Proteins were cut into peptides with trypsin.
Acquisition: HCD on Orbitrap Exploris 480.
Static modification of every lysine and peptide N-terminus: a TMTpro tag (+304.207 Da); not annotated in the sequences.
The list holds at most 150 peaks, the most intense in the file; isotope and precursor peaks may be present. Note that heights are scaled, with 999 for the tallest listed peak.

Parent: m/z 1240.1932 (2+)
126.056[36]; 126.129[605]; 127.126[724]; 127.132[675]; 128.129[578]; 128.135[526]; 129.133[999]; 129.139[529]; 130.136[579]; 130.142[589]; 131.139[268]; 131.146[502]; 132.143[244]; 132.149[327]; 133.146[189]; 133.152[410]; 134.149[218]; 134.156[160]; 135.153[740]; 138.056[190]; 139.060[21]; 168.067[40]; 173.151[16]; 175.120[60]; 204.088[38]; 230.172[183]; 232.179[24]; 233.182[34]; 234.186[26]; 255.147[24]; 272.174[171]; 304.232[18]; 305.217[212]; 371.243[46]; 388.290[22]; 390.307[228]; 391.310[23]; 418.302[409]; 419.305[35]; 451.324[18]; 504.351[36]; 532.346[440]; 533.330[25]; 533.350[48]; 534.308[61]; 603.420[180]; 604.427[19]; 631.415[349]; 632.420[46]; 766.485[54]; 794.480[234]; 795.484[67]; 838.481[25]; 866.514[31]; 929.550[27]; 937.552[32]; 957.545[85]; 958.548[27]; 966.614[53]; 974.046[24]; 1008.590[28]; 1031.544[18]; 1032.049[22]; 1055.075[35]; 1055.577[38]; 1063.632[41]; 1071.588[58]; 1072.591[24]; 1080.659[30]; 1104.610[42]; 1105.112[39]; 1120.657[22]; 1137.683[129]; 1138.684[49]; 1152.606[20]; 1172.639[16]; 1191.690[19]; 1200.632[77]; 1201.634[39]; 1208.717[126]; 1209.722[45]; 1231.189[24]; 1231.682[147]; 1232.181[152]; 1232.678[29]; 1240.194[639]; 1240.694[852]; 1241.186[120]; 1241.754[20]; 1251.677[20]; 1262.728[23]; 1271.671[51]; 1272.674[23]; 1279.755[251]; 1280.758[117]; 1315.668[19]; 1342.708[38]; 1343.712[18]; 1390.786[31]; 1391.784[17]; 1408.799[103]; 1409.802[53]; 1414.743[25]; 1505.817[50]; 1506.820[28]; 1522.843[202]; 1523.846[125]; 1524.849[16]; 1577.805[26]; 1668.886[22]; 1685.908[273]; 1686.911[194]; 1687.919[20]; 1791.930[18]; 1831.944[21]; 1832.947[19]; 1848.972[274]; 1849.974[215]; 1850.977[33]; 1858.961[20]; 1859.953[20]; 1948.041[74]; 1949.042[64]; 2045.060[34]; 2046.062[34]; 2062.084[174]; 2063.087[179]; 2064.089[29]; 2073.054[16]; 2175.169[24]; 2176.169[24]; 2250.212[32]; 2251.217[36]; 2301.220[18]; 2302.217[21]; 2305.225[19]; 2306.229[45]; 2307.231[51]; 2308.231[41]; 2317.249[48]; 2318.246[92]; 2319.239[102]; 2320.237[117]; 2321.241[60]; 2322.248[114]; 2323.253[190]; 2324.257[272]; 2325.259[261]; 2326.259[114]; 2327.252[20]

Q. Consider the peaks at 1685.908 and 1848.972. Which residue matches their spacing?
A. The spacing comes out at 163.064. That corresponds to tyrosine (Y), residue mass 163.063.

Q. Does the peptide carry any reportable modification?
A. No reportable modification.

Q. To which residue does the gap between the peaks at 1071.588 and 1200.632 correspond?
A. With a residue mass of 129.043, glutamate (E) matches the gap of 129.044.

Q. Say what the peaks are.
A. y1 +R at 175.120; y2 +P at 272.174; y3 +V at 371.243; y4 +Y at 534.308; y5 +K at 966.614; y6 +N at 1080.659; y7 +G at 1137.683; y8 +A at 1208.717; y9 +A at 1279.755; y10 +E at 1408.799; y11 +N at 1522.843; y12 +Y at 1685.908; y13 +Y at 1848.972; y14 +V at 1948.041; y15 +N at 2062.084; y15++ at 1031.544; b1 +I at 418.302; b2 +N at 532.346; b3 +V at 631.415; b4 +Y at 794.480; b5 +Y at 957.545; b6 +N at 1071.588; b7 +E at 1200.632; b8 +A at 1271.671; b9 +A at 1342.708; b13++ at 1055.075; b14++ +V at 1104.610; y2-NH3 at 255.147; y6-NH3 at 1063.632; y7-NH3 at 1120.657; y8-NH3 at 1191.690; y9-NH3 at 1262.728; y10-H2O at 1390.786; y11-NH3 at 1505.817; y12-NH3 at 1668.886; y13-NH3 at 1831.944; y15-NH3 at 2045.060; a1 at 390.307; a2 at 504.351; a3 at 603.420; a4 at 766.485; a5 at 929.550; a7 at 1172.639; precursor-H2O++ at 1231.189; precursor-NH3++ at 1231.682; precursor++ at 1240.194; tag ion at 305.217; tag reporter at 126.129; tag reporter at 127.126; tag reporter at 127.132; tag reporter at 128.129; tag reporter at 128.135; tag reporter at 129.133; tag reporter at 129.139; tag reporter at 130.136; tag reporter at 130.142; tag reporter at 131.139; tag reporter at 131.146; tag reporter at 132.143; tag reporter at 132.149; tag reporter at 133.146; tag reporter at 133.152; tag reporter at 134.149; tag reporter at 134.156; tag reporter at 135.153; a1 iso1 at 391.310; b1 iso1 at 419.305; b2 iso1 at 533.350; a3 iso1 at 604.427; b3 iso1 at 632.420; b4 iso1 at 795.484; b5 iso1 at 958.548; y15++ iso1 at 1032.049; b13++ iso1 at 1055.577; b6 iso1 at 1072.591; b14++ iso1 at 1105.112; y7 iso1 at 1138.684; b7 iso1 at 1201.634; y8 iso1 at 1209.722; precursor-NH3++ iso1 at 1232.181; precursor-NH3++ iso2 at 1232.678; precursor++ iso1 at 1240.694; precursor++ iso2 at 1241.186; b8 iso1 at 1272.674; y9 iso1 at 1280.758; b9 iso1 at 1343.712; y10-H2O iso1 at 1391.784; y10 iso1 at 1409.802; y11-NH3 iso1 at 1506.820; y11 iso1 at 1523.846; y11 iso2 at 1524.849; y12 iso1 at 1686.911; y12 iso2 at 1687.919; y13-NH3 iso1 at 1832.947; y13 iso1 at 1849.974; y13 iso2 at 1850.977; y14 iso1 at 1949.042; y15-NH3 iso1 at 2046.062; y15 iso1 at 2063.087; y15 iso2 at 2064.089

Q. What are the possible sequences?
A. INVYYNEAAGNKYVPR (prob. 99%)

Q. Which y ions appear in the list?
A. y1, y2, y3, y4, y5, y6, y7, y8, y9, y10, y11, y12, y13, y14 and y15.